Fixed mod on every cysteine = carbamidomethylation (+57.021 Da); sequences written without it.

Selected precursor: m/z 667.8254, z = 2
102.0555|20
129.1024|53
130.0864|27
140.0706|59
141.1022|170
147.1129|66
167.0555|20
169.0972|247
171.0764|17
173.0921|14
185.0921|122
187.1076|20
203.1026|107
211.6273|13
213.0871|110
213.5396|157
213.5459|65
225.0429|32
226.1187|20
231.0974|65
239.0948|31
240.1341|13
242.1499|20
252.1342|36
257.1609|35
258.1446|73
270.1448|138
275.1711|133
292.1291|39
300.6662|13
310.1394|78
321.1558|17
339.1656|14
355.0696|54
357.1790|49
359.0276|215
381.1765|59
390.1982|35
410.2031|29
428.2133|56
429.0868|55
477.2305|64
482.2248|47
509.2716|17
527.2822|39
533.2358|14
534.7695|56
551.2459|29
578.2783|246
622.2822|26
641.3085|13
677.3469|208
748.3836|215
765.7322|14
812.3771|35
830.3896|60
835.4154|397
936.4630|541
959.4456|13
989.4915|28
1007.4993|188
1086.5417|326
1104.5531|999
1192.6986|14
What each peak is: 147.1129 y1 | 275.1711 y2 | 390.1982 y3 | 477.2305 y4 | 578.2783 y5 | 677.3469 y6 | 748.3836 y7 | 835.4154 y8 | 936.4630 y9 | 1007.4993 y10 | 1104.5531 y11 | 231.0974 b2 | 129.1024 y1-H2O | 130.0864 y1-NH3 | 257.1609 y2-H2O | 258.1446 y2-NH3 | 989.4915 y10-H2O | 1086.5417 y11-H2O | 213.0871 b2-H2O | 310.1394 b3-H2O | 381.1765 b4-H2O | 482.2248 b5-H2O | 102.0555 a1 | 203.1026 a2 | 141.1022 int. PA-CO | 169.0972 int. PA | 173.0921 int. AT | 252.1342 int. TPA-H2O | 270.1448 int. TPA | 357.1790 int. PATS | 428.2133 int. PATSA | 527.2822 int. PATSAV
Proposed peptide: ETPATSAVTSDQK
Estimated confidence: confident, 99%
Close rivals: none close
Molecular formula: C54H91N15O24
Protein's organism: Homo sapiens
Measured neutral mass: 1333.636 Da
Order not fixed by the main ion series: E1-T2

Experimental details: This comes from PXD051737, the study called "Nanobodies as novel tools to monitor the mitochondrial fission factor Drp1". Sample from Homo sapiens. Conditions of this sample: strain: HEK293; material: cell lysate pull-down (bound fraction); extract: nanotrap immunoprecipitation. The enzyme used for digestion was trypsin. Acquisition instrument: Q Exactive HF. These are deconvoluted peaks, so an ion of higher charge, the precursor included, can appear at its 1+ m/z.